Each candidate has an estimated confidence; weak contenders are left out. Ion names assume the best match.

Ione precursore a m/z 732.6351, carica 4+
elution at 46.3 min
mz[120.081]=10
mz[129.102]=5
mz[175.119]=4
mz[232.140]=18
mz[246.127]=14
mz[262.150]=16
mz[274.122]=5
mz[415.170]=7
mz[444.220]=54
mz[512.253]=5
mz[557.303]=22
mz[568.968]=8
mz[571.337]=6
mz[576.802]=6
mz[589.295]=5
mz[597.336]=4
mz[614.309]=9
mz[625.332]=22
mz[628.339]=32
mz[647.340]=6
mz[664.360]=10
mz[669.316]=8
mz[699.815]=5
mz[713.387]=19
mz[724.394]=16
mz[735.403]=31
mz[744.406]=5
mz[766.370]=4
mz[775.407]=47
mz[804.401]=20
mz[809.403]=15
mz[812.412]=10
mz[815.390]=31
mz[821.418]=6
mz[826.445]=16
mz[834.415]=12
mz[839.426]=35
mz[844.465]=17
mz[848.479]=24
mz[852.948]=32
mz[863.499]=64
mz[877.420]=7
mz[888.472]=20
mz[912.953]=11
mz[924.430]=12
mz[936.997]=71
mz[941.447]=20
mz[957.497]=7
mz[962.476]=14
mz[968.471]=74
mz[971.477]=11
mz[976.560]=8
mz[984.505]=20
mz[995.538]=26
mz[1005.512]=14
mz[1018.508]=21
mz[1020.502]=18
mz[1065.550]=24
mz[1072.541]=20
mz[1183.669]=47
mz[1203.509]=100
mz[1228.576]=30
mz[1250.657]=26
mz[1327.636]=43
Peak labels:
y1	175.119
y2	232.140
y4	444.220
y5	557.303
y6	628.339
y7	775.407
y11	1183.669
b4	512.253
b5	625.332
b6	724.394
b7	839.426
b8	968.471
b10	1228.576
b11	1327.636
b18^2	1020.502
b7-H2O	821.418
b17-NH3^2	962.476
a5	597.336
imm(F)	120.081
Candidate sequences:
  KGYYIVDEPYVSSDKPVVLFAIPDGR: high
Protein: glutamate--tRNA ligase (A6XGW7)
Residues: 169-194
Residues the ladder does not order: K1-Y4, P9-Y10, S12-K15, P16-V18, P23-D24

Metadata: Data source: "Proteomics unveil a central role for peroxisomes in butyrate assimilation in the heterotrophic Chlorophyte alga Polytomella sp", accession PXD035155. Species of origin: Polytomella sp. SAG 198.80. Sample details: strain: SAG 198.80; material: cells; medium: HBP medium with butyrate (1 gC/L); time: exponential growth phase. Digestion protease: trypsin. Acquisition was done on Q Exactive HF.